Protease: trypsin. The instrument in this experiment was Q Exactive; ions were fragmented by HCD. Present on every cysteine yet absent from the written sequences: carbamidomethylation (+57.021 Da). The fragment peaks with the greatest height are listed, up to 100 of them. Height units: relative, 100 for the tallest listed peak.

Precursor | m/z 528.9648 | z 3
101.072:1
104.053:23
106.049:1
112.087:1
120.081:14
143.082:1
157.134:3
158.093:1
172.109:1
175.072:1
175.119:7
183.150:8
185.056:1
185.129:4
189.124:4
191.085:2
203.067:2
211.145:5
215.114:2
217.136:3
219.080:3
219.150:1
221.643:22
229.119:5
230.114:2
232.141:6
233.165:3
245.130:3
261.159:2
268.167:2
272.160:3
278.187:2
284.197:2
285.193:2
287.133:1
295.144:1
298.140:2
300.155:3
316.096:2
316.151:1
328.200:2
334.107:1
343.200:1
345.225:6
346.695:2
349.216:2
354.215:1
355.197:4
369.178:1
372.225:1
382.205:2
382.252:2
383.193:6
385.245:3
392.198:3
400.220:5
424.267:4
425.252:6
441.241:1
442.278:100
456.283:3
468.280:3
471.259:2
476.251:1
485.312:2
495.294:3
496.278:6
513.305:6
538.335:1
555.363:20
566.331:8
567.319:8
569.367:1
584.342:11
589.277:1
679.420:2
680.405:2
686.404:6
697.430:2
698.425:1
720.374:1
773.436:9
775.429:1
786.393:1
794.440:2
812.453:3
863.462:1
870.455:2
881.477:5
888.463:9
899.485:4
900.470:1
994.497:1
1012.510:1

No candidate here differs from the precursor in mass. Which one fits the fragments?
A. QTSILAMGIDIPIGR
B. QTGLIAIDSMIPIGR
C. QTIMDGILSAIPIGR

Choose B, QTGLIAIDSMIPIGR.

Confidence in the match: very strong, 99%
What each peak is:
- a1, 101.072
- imm. M, 104.053
- imm. R-NH3, 112.087
- internal IA-CO, 157.134
- y1-NH3, 158.093
- internal DS-CO, 175.072
- y1, 175.119
- internal IP-CO, 183.150
- internal DS-H2O, 185.056
- internal IA, 185.129
- internal SM-CO, 191.085
- internal DS, 203.067
- internal IP, 211.145
- y2-NH3, 215.114
- internal SM, 219.080
- y4++, 221.643
- internal ID, 229.119
- b2, 230.114
- y2, 232.141
- internal PIG, 268.167
- internal TGL, 272.160
- y5++, 278.187
- internal GLI, 284.197
- b3, 287.133
- internal IDS-H2O, 298.140
- internal AID, 300.155
- internal DSM-H2O, 316.096
- internal IDS, 316.151
- y3-NH3, 328.200
- internal DSM, 334.107
- y3, 345.225
- a4, 372.225
- b4-H2O, 382.205
- b4-NH3, 383.193
- internal TGLI, 385.245
- b4, 400.220
- y4-H2O, 424.267
- y4-NH3, 425.252
- y4, 442.278
- a5, 485.312
- b5-H2O, 495.294
- b5-NH3, 496.278
- b5, 513.305
- y5-NH3, 538.335
- y5, 555.363
- b6-H2O, 566.331
- b6-NH3, 567.319
- b6, 584.342
- b7-H2O, 679.420
- b7-NH3, 680.405
- y6, 686.404
- b7, 697.430
- y7, 773.436
- b8-H2O, 794.440
- b8, 812.453
- y8-H2O, 870.455
- b9-H2O, 881.477
- y8, 888.463
- b9, 899.485
- b10-H2O, 1012.510